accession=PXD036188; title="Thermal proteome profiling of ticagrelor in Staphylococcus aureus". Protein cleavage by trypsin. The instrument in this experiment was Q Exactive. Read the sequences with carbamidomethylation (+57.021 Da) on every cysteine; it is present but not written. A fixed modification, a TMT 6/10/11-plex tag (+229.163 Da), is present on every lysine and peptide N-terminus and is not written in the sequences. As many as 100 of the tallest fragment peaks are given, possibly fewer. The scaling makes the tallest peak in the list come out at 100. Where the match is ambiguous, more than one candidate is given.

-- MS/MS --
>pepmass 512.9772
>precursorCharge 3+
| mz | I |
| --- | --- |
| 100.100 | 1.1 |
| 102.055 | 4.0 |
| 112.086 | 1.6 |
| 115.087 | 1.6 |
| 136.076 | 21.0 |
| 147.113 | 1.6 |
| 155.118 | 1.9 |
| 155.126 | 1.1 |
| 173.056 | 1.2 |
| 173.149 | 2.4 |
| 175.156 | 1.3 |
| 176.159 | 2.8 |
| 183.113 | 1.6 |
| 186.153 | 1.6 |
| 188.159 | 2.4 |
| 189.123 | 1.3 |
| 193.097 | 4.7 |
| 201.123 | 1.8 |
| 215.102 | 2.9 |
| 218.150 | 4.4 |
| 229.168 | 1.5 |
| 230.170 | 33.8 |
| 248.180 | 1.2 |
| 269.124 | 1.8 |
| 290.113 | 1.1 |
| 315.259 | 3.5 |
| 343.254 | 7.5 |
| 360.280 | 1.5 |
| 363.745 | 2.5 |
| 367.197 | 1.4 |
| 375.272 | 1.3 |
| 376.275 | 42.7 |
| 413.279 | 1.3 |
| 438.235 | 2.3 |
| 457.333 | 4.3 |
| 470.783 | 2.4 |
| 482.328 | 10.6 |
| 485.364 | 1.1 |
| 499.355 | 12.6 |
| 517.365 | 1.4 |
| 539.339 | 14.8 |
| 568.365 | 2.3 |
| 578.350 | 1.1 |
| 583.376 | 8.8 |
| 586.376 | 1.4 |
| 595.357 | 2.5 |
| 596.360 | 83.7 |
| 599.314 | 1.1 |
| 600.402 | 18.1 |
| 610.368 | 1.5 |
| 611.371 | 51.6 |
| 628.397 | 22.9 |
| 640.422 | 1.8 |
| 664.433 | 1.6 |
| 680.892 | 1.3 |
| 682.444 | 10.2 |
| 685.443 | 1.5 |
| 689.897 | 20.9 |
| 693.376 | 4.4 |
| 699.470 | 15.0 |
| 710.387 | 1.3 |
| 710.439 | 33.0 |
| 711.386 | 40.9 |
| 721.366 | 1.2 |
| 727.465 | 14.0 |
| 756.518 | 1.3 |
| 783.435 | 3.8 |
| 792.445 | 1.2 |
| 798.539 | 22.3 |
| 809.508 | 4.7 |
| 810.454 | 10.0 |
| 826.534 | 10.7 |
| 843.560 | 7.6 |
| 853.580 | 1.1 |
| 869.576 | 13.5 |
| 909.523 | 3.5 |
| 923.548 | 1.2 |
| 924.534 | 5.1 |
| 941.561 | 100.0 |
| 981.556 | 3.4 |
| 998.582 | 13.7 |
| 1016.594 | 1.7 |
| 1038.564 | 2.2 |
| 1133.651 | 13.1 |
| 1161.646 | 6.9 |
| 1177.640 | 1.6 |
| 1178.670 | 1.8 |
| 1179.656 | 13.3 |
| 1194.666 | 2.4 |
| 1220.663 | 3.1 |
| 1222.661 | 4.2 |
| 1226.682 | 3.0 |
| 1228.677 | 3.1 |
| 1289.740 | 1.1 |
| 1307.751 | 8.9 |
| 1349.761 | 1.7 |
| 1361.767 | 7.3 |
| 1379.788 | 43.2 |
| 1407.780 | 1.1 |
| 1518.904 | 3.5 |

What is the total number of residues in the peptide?
Length: 9 residues.

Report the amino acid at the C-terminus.
K (lysine).

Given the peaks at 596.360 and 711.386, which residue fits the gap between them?
The difference is 115.026, which corresponds to aspartate (D), residue mass 115.027.

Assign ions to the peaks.
376.275	y1 +K
539.339	y2 +Y
596.360	y3 +G
711.386	y4 +D
810.454	y5 +V
909.523	y6 +V
1038.564	y7 +E
1194.666	y8 +R
343.254	b1 +I
499.355	b2 +R
628.397	b3 +E
727.465	b4 +V
826.534	b5 +V
941.561	b6 +D
998.582	b7 +G
1161.646	b8 +Y
578.350	y3-H2O
693.376	y4-H2O
792.445	y5-H2O
1177.640	y8-NH3
482.328	b2-NH3
611.371	b3-NH3
710.439	b4-NH3
809.508	b5-NH3
923.548	b6-H2O
924.534	b6-NH3
981.556	b7-NH3
315.259	a1
600.402	a3
699.470	a4
798.539	a5
1133.651	a8
173.056	internal DG
215.102	internal VD
102.055	Imm-E
112.086	Imm-R-NH3
136.076	Imm-Y
230.170	intact tag

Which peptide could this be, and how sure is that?
IREVVDGYK
ID confidence: very high

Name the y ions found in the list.
y1, y2, y3, y4, y5, y6, y7 and y8.

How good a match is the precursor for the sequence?
Referenced to the computed m/z of 512.9765, the error is +1.3 ppm.